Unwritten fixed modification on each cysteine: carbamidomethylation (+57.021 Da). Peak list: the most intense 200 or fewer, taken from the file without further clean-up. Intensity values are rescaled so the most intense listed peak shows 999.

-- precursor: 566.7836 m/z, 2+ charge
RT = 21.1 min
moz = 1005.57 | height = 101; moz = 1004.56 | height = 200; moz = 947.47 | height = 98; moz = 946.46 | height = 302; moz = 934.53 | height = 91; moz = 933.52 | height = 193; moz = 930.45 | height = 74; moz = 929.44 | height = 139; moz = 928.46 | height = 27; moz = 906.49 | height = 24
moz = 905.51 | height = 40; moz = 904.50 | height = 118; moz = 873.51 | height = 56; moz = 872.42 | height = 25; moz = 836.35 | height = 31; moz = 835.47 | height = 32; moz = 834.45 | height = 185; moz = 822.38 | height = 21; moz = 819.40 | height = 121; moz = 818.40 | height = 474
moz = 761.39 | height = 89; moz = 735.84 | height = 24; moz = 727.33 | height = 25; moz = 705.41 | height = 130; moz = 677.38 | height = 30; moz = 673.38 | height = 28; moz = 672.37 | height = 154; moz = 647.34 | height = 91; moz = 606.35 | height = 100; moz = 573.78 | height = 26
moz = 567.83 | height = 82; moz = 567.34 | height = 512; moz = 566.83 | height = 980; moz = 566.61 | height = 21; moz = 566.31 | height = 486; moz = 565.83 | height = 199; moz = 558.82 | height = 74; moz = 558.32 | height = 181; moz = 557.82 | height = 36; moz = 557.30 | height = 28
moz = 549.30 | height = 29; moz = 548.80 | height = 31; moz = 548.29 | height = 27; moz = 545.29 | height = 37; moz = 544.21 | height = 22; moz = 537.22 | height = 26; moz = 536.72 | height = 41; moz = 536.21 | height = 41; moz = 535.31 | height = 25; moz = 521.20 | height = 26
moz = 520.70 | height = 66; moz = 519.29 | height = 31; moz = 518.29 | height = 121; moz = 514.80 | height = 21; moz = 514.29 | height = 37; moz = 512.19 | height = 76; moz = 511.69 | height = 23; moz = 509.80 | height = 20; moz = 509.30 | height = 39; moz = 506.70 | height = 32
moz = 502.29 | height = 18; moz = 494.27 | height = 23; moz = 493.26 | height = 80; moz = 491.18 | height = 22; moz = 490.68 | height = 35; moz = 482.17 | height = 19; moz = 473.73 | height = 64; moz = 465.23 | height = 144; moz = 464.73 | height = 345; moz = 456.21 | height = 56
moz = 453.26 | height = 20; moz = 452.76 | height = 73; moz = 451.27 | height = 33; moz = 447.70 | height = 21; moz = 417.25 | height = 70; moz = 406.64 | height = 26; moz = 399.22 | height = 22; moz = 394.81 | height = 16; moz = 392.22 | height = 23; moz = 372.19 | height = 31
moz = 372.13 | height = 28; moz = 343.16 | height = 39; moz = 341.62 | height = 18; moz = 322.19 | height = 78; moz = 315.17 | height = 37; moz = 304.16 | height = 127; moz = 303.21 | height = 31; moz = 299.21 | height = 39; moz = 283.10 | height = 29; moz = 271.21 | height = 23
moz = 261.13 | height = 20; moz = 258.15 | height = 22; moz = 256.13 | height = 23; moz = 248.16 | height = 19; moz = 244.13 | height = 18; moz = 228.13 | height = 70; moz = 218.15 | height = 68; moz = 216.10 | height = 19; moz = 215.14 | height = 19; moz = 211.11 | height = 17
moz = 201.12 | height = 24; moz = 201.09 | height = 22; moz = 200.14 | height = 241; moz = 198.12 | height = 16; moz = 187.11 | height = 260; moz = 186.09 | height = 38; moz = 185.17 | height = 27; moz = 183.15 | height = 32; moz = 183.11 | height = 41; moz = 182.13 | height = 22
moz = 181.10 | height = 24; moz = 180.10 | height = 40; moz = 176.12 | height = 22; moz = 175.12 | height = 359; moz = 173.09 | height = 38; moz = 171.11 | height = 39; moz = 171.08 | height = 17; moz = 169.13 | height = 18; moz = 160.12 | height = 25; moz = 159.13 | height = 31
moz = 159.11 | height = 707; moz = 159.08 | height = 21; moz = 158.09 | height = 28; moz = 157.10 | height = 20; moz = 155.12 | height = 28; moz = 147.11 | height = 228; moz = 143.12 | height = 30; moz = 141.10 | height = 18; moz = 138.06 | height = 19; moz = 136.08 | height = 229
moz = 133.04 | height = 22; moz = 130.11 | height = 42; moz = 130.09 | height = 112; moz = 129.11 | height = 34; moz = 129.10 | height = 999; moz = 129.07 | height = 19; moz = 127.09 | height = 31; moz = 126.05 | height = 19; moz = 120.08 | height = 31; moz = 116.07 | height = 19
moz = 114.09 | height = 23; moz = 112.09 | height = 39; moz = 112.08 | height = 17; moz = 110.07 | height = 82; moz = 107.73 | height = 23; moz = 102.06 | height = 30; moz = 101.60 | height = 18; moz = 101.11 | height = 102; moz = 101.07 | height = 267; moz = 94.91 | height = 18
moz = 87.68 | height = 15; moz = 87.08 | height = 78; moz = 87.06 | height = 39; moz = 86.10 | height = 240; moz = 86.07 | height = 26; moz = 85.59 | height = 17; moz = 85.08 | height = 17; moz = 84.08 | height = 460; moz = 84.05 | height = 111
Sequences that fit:
* SVQGNETIER - 99%
Elemental formula: C45H77N15O19; Cleavages seen: 8 of 9; Observed mass: 1131.553 Da; Residues whose order the peaks leave open: S1-V2
Fragment matches: {"84.05": "immonium E-H2O", "86.10": "immonium L/I", "87.06": "immonium N", "101.07": "immonium Q", "102.06": "immonium E", "112.09": "immonium R-NH3", "129.11": "immonium R", "158.09": "y1-NH3", "159.11": "a2", "160.12": "a2 isotope", "175.12": "y1", "176.12": "y1 isotope", "187.11": "b2", "304.16": "y2", "315.17": "b3", "372.19": "b4", "417.25": "y3", "464.73": "y8-H2O++", "465.23": "y8-H2O++ isotope", "473.73": "y8++", "518.29": "y4", "519.29": "y4 isotope", "647.34": "y5", "761.39": "y6", "818.40": "y7", "819.40": "y7 isotope", "928.46": "y8-H2O", "929.44": "y8-NH3", "946.46": "y8", "947.47": "y8 isotope"}
Probable co-eluting peptide: KAVEVITSSAK/2 at m/z 566.83, with y1 147.11, b2 200.14, y2 218.15, b3 299.21, y5 493.26, y6 606.35, y7 705.41, y8 834.45, y9 933.52, y10 1004.56

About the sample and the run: Enzyme: trypsin.